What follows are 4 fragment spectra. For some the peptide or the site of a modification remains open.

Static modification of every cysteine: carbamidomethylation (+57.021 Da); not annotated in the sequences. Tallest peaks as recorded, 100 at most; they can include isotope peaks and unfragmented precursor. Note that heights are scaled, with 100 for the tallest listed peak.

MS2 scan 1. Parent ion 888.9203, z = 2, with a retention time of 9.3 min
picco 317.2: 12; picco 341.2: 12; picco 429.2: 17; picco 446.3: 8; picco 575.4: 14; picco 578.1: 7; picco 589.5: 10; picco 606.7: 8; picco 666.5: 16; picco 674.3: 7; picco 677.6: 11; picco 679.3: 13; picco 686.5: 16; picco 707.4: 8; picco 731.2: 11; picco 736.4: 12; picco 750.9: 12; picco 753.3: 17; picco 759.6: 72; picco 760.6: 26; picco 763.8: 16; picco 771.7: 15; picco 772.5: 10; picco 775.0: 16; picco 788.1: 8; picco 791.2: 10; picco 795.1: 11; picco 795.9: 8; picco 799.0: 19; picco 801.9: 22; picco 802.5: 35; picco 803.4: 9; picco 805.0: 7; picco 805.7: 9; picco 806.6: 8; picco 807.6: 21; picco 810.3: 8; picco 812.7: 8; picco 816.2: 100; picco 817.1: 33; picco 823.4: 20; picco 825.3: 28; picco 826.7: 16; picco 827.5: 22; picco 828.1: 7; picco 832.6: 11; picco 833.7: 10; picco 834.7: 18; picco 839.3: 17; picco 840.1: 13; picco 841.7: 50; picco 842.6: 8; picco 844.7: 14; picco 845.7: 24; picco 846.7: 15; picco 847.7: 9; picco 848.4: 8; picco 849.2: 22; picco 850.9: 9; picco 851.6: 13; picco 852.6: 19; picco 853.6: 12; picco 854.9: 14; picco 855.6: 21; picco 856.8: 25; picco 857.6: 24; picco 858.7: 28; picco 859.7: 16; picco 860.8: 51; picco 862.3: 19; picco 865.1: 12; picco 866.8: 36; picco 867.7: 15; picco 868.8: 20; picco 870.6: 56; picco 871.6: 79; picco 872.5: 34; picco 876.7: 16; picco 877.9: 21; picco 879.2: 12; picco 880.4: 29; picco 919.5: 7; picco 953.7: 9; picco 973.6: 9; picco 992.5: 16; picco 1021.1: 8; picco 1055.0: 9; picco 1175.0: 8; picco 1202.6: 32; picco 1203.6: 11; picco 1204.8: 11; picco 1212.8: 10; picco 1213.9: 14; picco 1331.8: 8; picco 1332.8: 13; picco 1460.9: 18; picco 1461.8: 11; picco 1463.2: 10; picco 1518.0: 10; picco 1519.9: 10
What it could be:
1. SFATASHRNTEEEGLK (0.99)
Formula: C74H117N23O28 | Error: -10.0 ppm | Intensity explained: 18% | Residues the ladder does not order: F2-A3, T4-R8, N9-E11
Ions assigned: y3 +GLK at 317.2, y4 +E at 446.3, y5 +E at 575.4, y8 +NTE at 919.5, y13^2 at 736.4, y15^2 +FA at 845.7, b11 at 1202.6, b14^2 +EEG at 759.6, b15^2 +L at 816.2, y4-NH3 at 429.2, a7 at 674.3, b11+i at 1203.6

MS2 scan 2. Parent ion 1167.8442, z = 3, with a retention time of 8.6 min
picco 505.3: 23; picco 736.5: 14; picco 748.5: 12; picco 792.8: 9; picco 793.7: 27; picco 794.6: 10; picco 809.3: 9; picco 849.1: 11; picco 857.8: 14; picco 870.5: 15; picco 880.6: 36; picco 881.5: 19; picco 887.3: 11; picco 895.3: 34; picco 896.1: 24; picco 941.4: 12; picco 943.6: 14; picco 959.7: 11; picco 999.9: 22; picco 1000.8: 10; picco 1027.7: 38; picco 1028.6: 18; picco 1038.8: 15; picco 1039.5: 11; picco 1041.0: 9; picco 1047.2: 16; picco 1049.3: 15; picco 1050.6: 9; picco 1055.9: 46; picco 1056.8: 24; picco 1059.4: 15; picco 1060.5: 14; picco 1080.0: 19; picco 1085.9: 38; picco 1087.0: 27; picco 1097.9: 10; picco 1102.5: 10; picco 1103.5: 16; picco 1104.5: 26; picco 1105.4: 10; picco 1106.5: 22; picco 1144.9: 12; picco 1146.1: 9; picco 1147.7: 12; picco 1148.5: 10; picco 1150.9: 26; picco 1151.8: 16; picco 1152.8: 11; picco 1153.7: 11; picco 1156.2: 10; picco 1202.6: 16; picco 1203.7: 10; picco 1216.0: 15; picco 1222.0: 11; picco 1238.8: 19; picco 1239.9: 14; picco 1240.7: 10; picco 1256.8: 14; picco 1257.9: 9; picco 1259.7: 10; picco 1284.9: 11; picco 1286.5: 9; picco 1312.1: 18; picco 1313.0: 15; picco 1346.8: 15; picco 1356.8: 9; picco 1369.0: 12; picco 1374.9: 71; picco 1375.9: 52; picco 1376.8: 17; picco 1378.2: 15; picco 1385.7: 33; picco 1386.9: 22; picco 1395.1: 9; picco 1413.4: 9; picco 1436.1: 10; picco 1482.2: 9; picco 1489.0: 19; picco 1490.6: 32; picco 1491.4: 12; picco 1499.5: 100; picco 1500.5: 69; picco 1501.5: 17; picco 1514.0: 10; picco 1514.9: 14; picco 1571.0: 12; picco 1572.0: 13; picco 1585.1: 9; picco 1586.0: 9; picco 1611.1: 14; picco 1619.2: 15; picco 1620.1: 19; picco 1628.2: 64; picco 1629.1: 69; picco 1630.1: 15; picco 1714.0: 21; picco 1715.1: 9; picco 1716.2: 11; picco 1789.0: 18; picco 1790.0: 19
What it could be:
1. SSSKDSRPSQAAGDNQGDEAKEQTFSGGTSQDTK (0.99)
Formula: C138H221N45O62 | Error: -11.9 ppm | Intensity explained: 44% | Residues the ladder does not order: S1-D5, S6-R7, P8-Q10, G17-D18, Q23-T24, S26-G27, G28-D32, T33-K34
Ions assigned: y7 at 736.5, y9 +SG at 880.6, y10 +F at 1027.7, y12 +QT at 1256.8, y13 +E at 1385.7, y14 +K at 1514.0, y15 +A at 1585.1, y16 +E at 1714.0, y18^2 +GD at 943.6, y22^2 at 1150.9, y24^2 +AA at 1222.0, y29^2 at 1499.5, b5 at 505.3, b7 +SR at 748.5, b12 at 1202.6, b13 +G at 1259.7, b14 +D at 1374.9, b15 +N at 1489.0, b18 +QGD at 1789.0, b18^2 at 895.3, b19^2 +E at 959.7, b21^2 +AK at 1059.4, b32^2 at 1628.2, b32^3 at 1085.9, b14-H2O at 1356.8, y16^2 or y25^3 at 857.8, y9+i at 881.5, y10+i at 1028.6, b12+i at 1203.7, y12+i at 1257.9, b14+i at 1375.9, y13+i at 1386.9, y15+i at 1586.0, y16+i at 1715.1, b18+i at 1790.0

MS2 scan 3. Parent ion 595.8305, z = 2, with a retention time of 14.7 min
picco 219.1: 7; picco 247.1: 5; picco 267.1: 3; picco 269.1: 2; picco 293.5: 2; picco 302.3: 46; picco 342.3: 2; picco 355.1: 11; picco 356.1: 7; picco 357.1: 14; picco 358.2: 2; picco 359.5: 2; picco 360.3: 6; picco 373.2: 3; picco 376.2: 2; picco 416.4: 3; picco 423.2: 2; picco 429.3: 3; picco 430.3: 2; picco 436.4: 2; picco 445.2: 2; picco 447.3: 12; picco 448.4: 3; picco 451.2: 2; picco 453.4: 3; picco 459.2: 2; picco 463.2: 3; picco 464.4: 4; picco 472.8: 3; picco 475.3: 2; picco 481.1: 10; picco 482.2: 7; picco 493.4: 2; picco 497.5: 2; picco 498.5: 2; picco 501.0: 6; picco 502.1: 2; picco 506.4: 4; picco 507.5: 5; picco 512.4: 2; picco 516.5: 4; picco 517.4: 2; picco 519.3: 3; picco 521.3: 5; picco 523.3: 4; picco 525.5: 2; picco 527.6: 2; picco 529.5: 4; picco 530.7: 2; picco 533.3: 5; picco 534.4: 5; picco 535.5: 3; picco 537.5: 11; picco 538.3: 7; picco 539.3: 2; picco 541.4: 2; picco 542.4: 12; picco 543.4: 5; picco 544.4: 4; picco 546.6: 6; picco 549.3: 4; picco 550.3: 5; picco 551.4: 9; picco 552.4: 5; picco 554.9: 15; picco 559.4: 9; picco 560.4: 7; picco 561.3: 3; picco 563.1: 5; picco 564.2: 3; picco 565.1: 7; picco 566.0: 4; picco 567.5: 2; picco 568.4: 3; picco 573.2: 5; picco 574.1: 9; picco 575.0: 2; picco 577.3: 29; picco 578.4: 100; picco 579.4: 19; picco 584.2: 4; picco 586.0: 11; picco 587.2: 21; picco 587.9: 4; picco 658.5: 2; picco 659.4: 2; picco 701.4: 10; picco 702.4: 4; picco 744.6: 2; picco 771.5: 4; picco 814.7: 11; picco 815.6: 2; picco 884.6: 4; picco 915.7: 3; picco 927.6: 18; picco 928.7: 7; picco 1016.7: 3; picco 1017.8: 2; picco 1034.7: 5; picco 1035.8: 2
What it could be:
1. VFLLDRGNTR (0.99)
Formula: C52H87N17O15 | Error: -8.7 ppm | Intensity explained: 20% | Residues the ladder does not order: V1-F2, L3-D5, G7-T9
Ions assigned: y4 at 447.3, y5^2 +R at 302.3, b2 +VF at 247.1, b6 at 744.6, b9 +GNT at 1016.7, y6-NH3 at 701.4, y8-NH3 at 927.6, y9-H2O^2 at 537.5, a2 at 219.1, y4+i at 448.4, y6-NH3+i at 702.4, y8-NH3+i at 928.7, b9+i at 1017.8

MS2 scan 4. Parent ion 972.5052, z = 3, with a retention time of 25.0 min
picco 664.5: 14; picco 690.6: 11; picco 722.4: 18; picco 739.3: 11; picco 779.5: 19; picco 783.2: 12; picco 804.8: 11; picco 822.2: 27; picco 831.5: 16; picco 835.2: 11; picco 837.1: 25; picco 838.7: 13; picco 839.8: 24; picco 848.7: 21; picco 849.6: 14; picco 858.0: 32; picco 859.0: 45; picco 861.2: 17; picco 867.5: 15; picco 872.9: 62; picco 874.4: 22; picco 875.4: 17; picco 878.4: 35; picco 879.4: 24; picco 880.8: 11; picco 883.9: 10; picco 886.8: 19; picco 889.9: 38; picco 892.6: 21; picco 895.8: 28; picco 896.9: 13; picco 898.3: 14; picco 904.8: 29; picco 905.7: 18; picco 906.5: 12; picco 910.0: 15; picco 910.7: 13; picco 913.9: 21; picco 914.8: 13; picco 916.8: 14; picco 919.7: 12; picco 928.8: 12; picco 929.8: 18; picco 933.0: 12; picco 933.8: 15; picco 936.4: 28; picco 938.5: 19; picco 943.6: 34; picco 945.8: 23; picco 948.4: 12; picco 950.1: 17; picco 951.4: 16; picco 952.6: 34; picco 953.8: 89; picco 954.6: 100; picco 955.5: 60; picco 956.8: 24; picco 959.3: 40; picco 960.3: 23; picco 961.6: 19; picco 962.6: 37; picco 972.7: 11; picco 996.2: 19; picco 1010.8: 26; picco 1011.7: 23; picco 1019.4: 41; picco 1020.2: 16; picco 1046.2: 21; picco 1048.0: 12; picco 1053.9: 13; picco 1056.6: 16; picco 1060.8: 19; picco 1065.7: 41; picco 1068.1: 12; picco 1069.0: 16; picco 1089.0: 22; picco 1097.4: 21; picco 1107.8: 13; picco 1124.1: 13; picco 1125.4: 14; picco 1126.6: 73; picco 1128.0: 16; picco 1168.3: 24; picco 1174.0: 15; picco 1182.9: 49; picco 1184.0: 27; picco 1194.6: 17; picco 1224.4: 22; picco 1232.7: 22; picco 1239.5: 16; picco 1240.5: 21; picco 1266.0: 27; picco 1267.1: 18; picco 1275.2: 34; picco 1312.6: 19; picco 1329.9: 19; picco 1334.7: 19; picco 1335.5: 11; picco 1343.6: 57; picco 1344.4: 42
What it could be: unidentified

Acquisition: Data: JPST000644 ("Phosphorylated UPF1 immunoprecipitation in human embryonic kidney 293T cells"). Sampled organism(s): Homo sapiens. Okadaic acid (200 nM, 3 h) treated cells lysed; anti-p-UPF1 S1116 IP with RNase I; 12% SDS-PAGE, silver-stained bands excised, in-gel trypsin digestion; Dionex Ultimate 3000 nanoLC, Orbitrap Elite MS/MS, Scaffold. Proteolysis: trypsin. Analysis was carried out on LTQ Orbitrap Elite. Low-resolution MS/MS; allow 0.5 m/z on fragment masses.